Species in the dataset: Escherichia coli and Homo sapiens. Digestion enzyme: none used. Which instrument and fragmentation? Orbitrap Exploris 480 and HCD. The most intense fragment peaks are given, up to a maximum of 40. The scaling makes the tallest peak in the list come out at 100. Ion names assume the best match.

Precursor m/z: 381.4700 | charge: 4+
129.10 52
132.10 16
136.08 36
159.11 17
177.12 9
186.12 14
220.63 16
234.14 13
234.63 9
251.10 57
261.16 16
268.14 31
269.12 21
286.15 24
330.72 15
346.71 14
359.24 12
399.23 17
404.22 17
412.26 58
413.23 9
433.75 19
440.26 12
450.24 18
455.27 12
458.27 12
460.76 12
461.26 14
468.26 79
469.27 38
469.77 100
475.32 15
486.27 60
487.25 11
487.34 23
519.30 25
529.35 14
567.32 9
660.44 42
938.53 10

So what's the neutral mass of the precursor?
1521.851 Da, calculated as (m/z − 1.00728) × 4.

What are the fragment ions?
132.10: y1 +L
475.32: y4 +KSK
159.11: y4^3
660.44: y6 +GK
330.72: y6^2
412.26: y7^2 +Y
938.53: y8 +D
469.77: y8^2
519.30: y9^2 +V
286.15: b2 +ER
399.23: b3 +L
486.27: b4 +S
460.76: y8-H2O^2
461.26: y8-NH3^2
268.14: b2-H2O
269.12: b2-NH3
468.26: b4-H2O
234.63: b4-H2O^2
567.32: b5-H2O
458.27: a4
186.12: internal GK
136.08: immonium Y

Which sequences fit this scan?
ERLSVDYGKKSKL
Est. probability: 0.99
Other possibilities: none close

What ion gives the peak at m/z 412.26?
Ion: y7^2. m/z: 412.26. Corresponds to the last 7 residues (YGKKSKL), charge 2+.

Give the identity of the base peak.
Peak m/z 469.77 -> y8^2: the last 8 residues (DYGKKSKL), charge 2+.

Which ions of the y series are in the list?
y1, y4, y6, y7, y8 and y9.

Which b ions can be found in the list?
b2, b3 and b4.